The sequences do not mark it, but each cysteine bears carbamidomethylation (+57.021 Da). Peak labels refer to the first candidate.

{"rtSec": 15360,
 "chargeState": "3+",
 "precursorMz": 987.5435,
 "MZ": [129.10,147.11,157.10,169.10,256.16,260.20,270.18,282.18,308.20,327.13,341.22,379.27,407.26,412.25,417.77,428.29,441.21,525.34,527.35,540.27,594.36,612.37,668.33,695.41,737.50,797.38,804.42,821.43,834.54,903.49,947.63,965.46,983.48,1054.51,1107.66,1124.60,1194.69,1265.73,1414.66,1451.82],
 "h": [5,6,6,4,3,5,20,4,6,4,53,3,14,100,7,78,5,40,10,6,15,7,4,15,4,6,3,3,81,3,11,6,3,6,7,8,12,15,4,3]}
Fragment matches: y1 +K 147.11 | y2 +I 260.20 | y4 +PA 428.29 | y5 +V 527.35 | y7 +PL 737.50 | y8 +P 834.54 | y8^2+ 417.77 | y9 +L 947.63 | y10 +C 1107.66 | y11 +S 1194.69 | y12 +A 1265.73 | y14 +SV 1451.82 | y21^2+ 1124.60 | b1 +(carb)-L 157.10 | b2 +I 270.18 | b3 +A 341.22 | b4 +A 412.25 | b5 +L 525.34 | b6 +S 612.37 | b6-18 594.36 | b7-18 695.41 | a1 129.10 | internal PA 169.10 | internal IAA 256.16 | internal PAI 282.18 | internal LPP 308.20 | internal PPLV 407.26 | internal PSQQ 441.21 | internal PSQQV 540.27 | internal PSQQVQ 668.33
Hits:
  (carb)-LIAALSTPSQQVQESVASCLPPLVPAIK | confident
Matched intensity: 93%
Bonds covered: 18 of 27
From protein: Stalled ribosome sensor GCN1 (GCN1, Q92616)
Protein positions: 1344-1371

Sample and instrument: Origin (species): Homo sapiens. The sample: material: primary fallopian tube epithelial cells. The enzyme used for digestion was trypsin. Peptides were fragmented with HCD.